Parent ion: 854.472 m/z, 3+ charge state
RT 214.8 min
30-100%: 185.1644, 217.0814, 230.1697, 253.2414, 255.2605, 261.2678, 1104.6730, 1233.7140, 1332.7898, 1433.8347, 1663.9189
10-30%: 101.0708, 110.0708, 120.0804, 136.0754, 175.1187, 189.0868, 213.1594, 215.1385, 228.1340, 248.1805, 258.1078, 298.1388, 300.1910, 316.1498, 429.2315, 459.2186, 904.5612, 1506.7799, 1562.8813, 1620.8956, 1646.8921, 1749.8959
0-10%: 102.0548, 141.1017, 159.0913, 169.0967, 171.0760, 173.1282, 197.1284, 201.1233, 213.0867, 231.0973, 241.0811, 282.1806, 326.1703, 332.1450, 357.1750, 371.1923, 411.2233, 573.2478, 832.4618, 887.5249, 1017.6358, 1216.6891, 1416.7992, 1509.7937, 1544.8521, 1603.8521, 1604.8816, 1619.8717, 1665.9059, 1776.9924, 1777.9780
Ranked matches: {"LVSEVQEITETVESLQMK(+229.16)LR": "99%"}
Modified residues: a TMT 6/10/11-plex tag on K18
Bonds covered: 13 of 19
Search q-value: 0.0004
Species: Mytilus galloprovincialis
Observed mass: 2560.394 Da
Order not fixed by the main ion series: L1-V2, V5-E7, Q16-L19
Fragment matches: 175.12 is y1 | 904.56 is y5 | 1017.64 is y6 | 1104.67 is y7 | 1233.71 is y8 | 1332.79 is y9 | 1433.83 is y10 | 1562.88 is y11 | 1663.92 is y12 | 832.46 is y12^2 | 1776.99 is y13 | 213.16 is b2 | 300.19 is b3 | 429.23 is b4 | 887.52 is y5-NH3 | 1216.69 is y8-NH3 | 1416.80 is y10-NH3 | 1544.85 is y11-H2O | 1646.89 is y12-NH3 | 282.18 is b3-H2O | 411.22 is b4-H2O | 185.16 is a2 | 298.14 is internal-VSE-H2O | 316.15 is internal-VSE | 332.15 is internal-TET | 357.18 is internal-EVQ | 371.19 is internal-QEI | 101.07 is imm. Q | 102.05 is imm. E | 230.17 is tag ion

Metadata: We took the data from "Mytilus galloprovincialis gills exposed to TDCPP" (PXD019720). Species sampled: Mytilus galloprovincialis. Recorded for this sample: run type: fraction series; material: gills; mixed conditions: control, solvent control (acetone) and TDCPP 10 µg/L at 7 and 28 days; extract: high pH reversed-phase peptide fraction; fraction: fraction 8. The protein sample was treated with trypsin for digestion. Which instrument? LTQ Orbitrap Elite.